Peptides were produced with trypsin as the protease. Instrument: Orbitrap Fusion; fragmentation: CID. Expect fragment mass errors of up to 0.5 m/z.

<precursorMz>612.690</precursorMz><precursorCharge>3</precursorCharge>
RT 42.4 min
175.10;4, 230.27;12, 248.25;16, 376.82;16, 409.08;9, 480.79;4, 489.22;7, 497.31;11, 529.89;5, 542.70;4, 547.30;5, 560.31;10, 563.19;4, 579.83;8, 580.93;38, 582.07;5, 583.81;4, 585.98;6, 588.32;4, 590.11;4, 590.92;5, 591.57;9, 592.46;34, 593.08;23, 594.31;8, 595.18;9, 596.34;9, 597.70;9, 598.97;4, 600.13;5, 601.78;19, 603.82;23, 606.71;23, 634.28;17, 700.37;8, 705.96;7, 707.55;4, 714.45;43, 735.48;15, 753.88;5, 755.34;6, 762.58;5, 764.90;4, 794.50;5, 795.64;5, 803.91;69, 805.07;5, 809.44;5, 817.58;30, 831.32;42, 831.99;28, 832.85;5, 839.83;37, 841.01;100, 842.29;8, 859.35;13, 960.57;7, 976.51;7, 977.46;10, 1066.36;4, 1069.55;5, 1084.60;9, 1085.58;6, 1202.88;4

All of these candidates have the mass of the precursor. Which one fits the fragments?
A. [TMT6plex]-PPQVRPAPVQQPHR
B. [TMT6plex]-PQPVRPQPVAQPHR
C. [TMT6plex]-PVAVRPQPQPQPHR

Option C.

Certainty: very high
Peaks accounted for: b11(2+) at 714.45 | b13(2+) at 831.32 | precursor-18(3+) at 606.71 | b9-18(2+) at 593.08 | b9(2+) at 601.78 | y5 at 634.28 | b5(2+) at 376.82 | b5-17 at 735.48 | y7 at 859.35 | b3 at 497.31 | b7 at 977.46 | y3 at 409.08 | y9 at 1084.60 | b7(2+) at 489.22 | y13(2+) at 755.34 | y9 iso1 at 1085.58 | b12-18(2+) at 753.88 | y9(2+) at 542.70 | y1 at 175.10